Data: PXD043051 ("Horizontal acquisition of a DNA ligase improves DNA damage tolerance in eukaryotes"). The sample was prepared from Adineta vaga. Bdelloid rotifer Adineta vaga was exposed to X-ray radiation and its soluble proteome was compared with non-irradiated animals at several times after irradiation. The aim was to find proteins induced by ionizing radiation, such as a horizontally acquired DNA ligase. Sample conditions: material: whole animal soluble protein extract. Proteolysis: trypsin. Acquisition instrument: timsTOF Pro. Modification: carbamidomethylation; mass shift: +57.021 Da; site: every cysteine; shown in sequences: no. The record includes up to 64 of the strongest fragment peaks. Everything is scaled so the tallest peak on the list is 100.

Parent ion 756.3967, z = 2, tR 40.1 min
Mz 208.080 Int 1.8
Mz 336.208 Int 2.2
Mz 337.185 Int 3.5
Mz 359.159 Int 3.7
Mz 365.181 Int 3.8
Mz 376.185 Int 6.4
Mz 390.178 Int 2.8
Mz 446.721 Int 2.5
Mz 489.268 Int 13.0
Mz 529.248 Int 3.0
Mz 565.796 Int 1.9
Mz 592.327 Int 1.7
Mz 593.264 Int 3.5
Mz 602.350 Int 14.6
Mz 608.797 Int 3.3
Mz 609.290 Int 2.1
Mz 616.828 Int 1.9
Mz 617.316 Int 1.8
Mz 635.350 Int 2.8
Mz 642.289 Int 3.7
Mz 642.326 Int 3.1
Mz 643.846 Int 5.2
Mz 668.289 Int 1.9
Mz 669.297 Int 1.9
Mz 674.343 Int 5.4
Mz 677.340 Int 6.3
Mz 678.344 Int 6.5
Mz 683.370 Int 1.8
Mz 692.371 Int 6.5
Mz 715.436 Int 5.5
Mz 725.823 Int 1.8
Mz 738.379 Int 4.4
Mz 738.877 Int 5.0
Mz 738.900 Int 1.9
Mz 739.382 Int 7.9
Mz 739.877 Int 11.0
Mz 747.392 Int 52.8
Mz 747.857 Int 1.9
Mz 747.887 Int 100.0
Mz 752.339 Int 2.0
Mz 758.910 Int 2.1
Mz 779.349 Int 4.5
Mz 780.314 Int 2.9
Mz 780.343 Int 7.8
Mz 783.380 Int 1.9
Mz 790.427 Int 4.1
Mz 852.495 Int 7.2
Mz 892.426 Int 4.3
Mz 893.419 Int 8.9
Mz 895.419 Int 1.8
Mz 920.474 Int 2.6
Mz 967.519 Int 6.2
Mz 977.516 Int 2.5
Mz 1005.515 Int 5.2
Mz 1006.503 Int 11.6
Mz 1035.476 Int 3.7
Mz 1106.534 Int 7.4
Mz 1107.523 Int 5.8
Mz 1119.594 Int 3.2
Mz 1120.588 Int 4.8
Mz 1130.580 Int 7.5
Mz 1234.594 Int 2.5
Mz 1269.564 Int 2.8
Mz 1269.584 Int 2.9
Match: QPGVYDHIILNDK
Certainty: low, 50%
Other candidates: QPGVYDHIIINDK - low, 50%
The sequence fits with Ile and with Leu.
Precursor neutral mass: 1510.779 Da
Identified fragments (best match): y3-17 (359.159) | b4-17 (365.181) | y3 (376.185) | b7-18^2 (390.178) | b8-18^2 (446.721) | y4 (489.268) | y9^2 (565.796) | y5 (602.350) | b11-18^2 (616.828) | b11-17^2 (617.316) | b6-18 (642.289) | y11^2 (643.846) | PGVYDH internal (669.297) | b12-18^2 (674.343) | y12-18^2 (683.370) | y12^2 (692.371) | y6 (715.436) | p-18^2 (747.392) | p-17^2 (747.887) | b7-18 (779.349) | b7-17 (780.343) | y7 (852.495) | b8-18 (892.426) | b8-17 (893.419) | y8 (967.519) | b9-18 (1005.515) | b9-17 (1006.503) | b10-17 (1119.594) | y9 (1130.580)